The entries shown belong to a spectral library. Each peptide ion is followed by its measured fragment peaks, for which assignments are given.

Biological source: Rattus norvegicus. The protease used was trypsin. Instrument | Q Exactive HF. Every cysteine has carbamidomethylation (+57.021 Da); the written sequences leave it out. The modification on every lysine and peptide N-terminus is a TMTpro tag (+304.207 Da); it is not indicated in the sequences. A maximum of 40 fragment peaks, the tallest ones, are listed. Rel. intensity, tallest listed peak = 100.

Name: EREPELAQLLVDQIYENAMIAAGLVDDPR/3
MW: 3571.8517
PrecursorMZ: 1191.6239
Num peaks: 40
120.081 6
138.055 10
175.119 9 y1+
204.087 8
272.172 100 y2+
451.320 22
564.404 14
601.258 8
679.431 6
771.400 6 y7+
842.438 8 y8+
888.459 9
1019.607 12
1026.558 9 y10+
1129.617 7 b7+
1157.600 11 y11+
1166.675 6
1174.671 8
1228.637 6 y12+
1233.593 5
1257.677 32 b8+
1342.659 5
1361.651 14
1370.761 45 b9+
1455.853 5 a10+
1471.719 6 y14+
1483.845 44 b10+
1582.914 23 b11+
1634.786 11 y15+
1697.940 55 b12+
1714.967 17
1798.004 11 a13+
1825.999 51 b13+
1911.092 5 a14+
1939.086 20 b14+
2102.151 8 b15+
2231.188 11 b16+
2345.232 15 b17+
2416.270 19 b18+
2547.311 7 b19+
Confidence: 0.99

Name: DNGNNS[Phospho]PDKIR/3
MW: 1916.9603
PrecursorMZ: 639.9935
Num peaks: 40
110.071 7
175.119 18 y1+
230.170 10
305.214 9 cleaved tag
323.225 8
376.251 8
388.288 8
420.241 8 b1+
451.319 10
508.340 7
542.325 25
576.277 9
601.330 6
705.347 6 b4+
720.504 17 y3+
772.449 8
819.389 7 b5+
888.411 22 b6-H3PO4+
932.583 42 y5+
1020.630 7
1024.641 13
1111.604 11
1180.764 46
1400.752 10 y10-H3PO4+
1491.729 6
1499.715 15
1505.739 10
1508.749 13
1641.828 11
1644.840 27
1659.851 71
1662.861 80
1677.862 17
1680.875 29
1687.847 7
1760.840 9
1802.965 7
1819.987 100
1837.997 29
1916.961 7
Confidence: 0.99

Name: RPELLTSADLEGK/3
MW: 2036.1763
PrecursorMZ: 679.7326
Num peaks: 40
110.071 5
230.170 7
305.214 5 cleaved tag
443.291 5
451.320 13 y1+
508.342 28 y2+
619.374 4 y3-H2O+
637.384 20 y3+
661.421 4
670.386 5 b3-NH3+
750.469 13 y4+
783.469 7 b4-NH3+
865.495 7 y5+
913.579 6 b5+
986.633 4
1073.664 4 a7+
1083.647 4 b7-H2O+
1101.660 10 b7+
1127.588 7
1132.605 12
1144.701 7 a8+
1172.697 8 b8+
1215.739 4
1287.724 100 b9+
1357.707 5
1372.812 5 a10+
1400.809 14 b10+
1501.856 4 a11+
1529.850 20 b11+
1715.910 7
1725.945 5
1732.976 6
1808.021 5
1859.030 5
1863.042 12
1876.046 39
1881.062 71
1909.057 4
2019.174 5
2037.184 55 parent+
Confidence: 0.99

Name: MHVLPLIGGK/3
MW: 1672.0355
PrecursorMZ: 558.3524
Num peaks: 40
110.071 20 imm H
120.081 5
183.149 25 int LP-CO
199.108 4
211.144 20 int LP
227.103 14
230.170 6
294.181 4
305.214 24 cleaved tag
376.288 4
388.288 21
404.283 20
436.255 25 b1+
451.320 13 y1+
461.304 4
503.351 20
508.341 11 y2+
545.319 16 a2+
547.355 4 y3-H2O+
548.336 12 y3-NH3+
565.363 58 y3+
573.314 100 b2+
576.331 7
618.378 18
644.388 14 a3+
647.405 5
657.389 4
661.420 11 y4-NH3+
672.383 53 b3+
675.400 56
678.447 33 y4+
726.447 5
757.471 5 a4+
785.466 34 b4+
791.531 9 y5+
873.500 6
883.484 12
888.584 16 y6+
901.495 38
1014.579 4
Confidence: 0.99

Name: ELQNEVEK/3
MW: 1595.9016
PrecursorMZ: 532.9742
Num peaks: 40
110.071 20
120.081 14
136.062 9
136.076 9
149.045 12
167.081 9
175.119 20
201.123 10
221.084 22
225.043 16
226.082 14
230.170 24
239.095 18
248.194 15
305.214 58 cleaved tag
331.196 8
348.257 80
353.725 8
366.267 9
388.287 27
406.262 9 a1+
434.256 58 b1+
446.233 9
451.319 100 y1+
508.340 8
512.307 11
518.997 9
522.357 11
529.329 11 b2-H2O+
547.340 50 b2+
562.353 18 y2-H2O+
580.362 53 y2+
609.389 18
637.399 35
675.398 63 b3+
679.431 17 y3+
689.379 9
706.442 12
789.443 19 b4+
918.485 15 b5+
Confidence: 0.99